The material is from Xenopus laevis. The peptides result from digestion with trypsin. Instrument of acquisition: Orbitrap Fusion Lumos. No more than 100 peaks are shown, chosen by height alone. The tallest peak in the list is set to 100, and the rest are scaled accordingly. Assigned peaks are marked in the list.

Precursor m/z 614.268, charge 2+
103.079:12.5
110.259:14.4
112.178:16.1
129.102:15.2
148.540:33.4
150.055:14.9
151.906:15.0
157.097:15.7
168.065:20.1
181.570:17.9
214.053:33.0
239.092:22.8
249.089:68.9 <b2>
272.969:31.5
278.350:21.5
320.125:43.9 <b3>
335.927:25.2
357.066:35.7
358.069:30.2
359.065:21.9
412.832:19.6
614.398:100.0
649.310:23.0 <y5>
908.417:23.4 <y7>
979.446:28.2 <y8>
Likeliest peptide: TM[Oxidation]AMQSLC[Carbamidomethyl]NR
Certainty: probable
Chemical formula: C46H82N16O17S3; Calculated monoisotopic mass: 1226.5206 Da; Bond coverage: 3 of 9; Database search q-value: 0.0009; Order not shown by the fragments: T1-M2, M4-Q5, S6-R10